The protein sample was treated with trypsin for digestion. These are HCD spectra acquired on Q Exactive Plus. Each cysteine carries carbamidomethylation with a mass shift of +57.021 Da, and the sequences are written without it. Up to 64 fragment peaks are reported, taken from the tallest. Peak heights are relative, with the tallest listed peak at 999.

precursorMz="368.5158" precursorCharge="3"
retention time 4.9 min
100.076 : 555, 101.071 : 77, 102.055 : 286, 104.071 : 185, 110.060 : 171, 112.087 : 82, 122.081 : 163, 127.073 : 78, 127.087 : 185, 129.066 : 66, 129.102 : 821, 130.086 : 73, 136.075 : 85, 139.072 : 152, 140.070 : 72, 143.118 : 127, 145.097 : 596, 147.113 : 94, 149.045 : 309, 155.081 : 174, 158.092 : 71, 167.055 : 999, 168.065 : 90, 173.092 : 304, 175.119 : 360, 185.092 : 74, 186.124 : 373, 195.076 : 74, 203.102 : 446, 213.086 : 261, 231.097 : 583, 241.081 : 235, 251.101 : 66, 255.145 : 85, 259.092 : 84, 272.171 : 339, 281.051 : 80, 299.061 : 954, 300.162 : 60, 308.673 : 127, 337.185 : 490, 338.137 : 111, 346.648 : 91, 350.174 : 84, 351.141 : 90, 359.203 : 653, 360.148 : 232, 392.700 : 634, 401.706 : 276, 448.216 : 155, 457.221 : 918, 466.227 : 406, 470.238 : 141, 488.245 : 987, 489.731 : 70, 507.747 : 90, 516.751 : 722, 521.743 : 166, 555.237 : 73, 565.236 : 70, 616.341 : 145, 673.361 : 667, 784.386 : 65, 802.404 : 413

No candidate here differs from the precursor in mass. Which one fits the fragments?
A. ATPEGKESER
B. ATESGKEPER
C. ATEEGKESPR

Choice C (ATEEGKESPR). Matched b and y ions stand at 4 for A, 6 for B and 13 for C.

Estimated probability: 99%
Fragment matches:
* 488.245 = y4
* 457.221 = y8-18(2+)
* 516.751 = y9(2+)
* 673.361 = y6
* 359.203 = y3
* 392.700 = y7-18(2+)
* 145.097 = a2
* 231.097 = internal TE
* 337.185 = y6(2+)
* 203.102 = internal TE-28
* 802.404 = y7
* 466.227 = y8(2+)
* 186.124 = internal GK
* 175.119 = y1
* 272.171 = y2
* 173.092 = b2
* 102.055 = immonium E
* 401.706 = y7(2+)
* 213.086 = internal TE-18
* 241.081 = internal EE-18
* 155.081 = b2-18
* 616.341 = y5
* 470.238 = y4-18
* 308.673 = y5(2+)
* 507.747 = y9-18(2+)
* 255.145 = y2-17
* 259.092 = internal EE
* 112.087 = immonium R-17
* 185.092 = internal SP
* 158.092 = y1-17
* 784.386 = y7-18
* 300.162 = y5-17(2+)